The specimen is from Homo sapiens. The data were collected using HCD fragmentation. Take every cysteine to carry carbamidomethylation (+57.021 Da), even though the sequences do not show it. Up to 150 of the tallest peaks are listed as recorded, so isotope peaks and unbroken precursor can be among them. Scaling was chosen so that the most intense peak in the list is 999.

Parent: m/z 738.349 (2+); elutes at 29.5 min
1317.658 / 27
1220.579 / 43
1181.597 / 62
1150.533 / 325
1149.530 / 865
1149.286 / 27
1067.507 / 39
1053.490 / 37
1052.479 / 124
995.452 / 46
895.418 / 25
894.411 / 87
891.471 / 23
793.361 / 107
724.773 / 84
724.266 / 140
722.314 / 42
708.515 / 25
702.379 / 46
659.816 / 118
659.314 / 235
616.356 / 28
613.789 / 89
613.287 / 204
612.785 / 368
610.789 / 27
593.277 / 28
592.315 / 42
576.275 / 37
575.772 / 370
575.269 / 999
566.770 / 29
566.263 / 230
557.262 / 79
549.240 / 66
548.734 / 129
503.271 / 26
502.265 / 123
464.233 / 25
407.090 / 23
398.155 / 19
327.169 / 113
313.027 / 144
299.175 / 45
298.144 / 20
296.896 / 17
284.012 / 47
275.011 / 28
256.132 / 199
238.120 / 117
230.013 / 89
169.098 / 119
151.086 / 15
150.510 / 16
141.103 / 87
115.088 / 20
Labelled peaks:
internal PA-CO: 141.10
internal PA: 169.10
b3-H2O: 238.12
b3: 256.13
a4: 299.18
b4: 327.17
y4: 464.23
internal PGTTAE: 557.26
y11-H2O(2+): 566.26
y11-H2O(2+) isotope: 566.77
y11(2+): 575.27
y11(2+) isotope: 575.77
y11(2+) 2nd isotope: 576.28
y5: 593.28
y12(2+): 610.79
y13(2+): 659.31
y13(2+) isotope: 659.82
y6: 722.31
y7: 793.36
y8: 894.41
y8 isotope: 895.42
y9: 995.45
y10: 1052.48
y10 isotope: 1053.49
y11: 1149.53
y11 isotope: 1150.53
y12: 1220.58
Candidate peptides:
* ASPAPGTTAEEAMSR - 0.99
Mods: none
Monoisotopic mass: 1474.6722 Da
Explained intensity: 70%
Backbone bonds with an ion: 10 of 14
Protein: Large proline-rich protein BAG6 (BAG6, P46379)
Organism: Homo sapiens